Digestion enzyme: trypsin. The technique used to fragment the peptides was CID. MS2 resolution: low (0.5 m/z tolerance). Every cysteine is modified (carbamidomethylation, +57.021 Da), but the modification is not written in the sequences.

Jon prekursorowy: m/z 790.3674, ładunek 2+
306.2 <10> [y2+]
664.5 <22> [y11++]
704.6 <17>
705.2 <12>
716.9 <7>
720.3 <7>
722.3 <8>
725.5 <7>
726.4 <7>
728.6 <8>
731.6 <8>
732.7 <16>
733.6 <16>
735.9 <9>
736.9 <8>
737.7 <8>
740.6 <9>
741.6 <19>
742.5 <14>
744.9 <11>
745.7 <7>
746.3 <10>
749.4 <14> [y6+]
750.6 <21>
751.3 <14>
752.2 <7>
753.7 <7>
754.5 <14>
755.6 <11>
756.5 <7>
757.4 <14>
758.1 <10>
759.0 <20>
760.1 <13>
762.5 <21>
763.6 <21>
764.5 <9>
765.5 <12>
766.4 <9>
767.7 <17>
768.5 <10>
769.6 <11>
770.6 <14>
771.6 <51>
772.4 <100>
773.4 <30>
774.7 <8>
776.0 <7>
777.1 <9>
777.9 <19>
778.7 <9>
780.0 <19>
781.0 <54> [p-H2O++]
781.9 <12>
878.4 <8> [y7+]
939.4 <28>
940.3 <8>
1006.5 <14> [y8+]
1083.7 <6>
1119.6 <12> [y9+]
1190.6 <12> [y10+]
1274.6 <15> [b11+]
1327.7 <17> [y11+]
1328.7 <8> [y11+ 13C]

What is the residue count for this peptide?
Number of residues: 13.

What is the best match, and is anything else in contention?
HDHAIQELQSDMR
Match confidence: 99%